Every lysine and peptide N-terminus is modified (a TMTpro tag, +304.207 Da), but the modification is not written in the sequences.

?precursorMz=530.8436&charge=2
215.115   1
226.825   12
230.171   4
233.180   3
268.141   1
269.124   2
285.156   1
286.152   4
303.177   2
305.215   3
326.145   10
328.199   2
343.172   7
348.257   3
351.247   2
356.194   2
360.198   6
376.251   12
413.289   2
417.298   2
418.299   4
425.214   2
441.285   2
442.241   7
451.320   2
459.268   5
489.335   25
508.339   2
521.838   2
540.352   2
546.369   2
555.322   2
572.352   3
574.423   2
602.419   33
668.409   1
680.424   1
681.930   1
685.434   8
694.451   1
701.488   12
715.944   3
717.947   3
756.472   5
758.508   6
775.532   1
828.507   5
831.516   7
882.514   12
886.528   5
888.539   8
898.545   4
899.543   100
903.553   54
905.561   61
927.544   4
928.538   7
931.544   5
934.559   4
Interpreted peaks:
mz,ion
303.177,y2 +QR
360.198,y3 +G
459.268,y4 +V
572.352,y5 +I
685.434,y6 +L
376.251,b1 +A
489.335,b2 +L
602.419,b3 +I
701.488,b4 +V
758.508,b5 +G
286.152,y2-NH3
343.172,y3-NH3
442.241,y4-NH3
555.322,y5-NH3
668.409,y6-NH3
348.257,a1
574.423,a3
521.838,p-H2O++
285.156,VGQ internal
305.215,tag ion
Proposed sequence: ALIVGQR (99%)
Mods: only the fixed ones
Intensity explained: 30%
Backbone bonds with an ion: 5 of 6
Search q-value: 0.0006
Protein match: Carboxyl-terminal protease (ctpA, Q6MRC0)
Residues whose order the peaks leave open: Q6-R7

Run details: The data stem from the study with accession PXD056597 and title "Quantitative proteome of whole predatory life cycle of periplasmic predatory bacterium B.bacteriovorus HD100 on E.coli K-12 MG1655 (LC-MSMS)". Sample source (organism): Bdellovibrio bacteriovorus HD100. Sample details: strain: HD100 and K-12 MG1655; material: cell pellet; genotype: wild type; medium: Ca/HEPES buffer. Proteolysis: trypsin. The mass spectrometer was Orbitrap Fusion Lumos.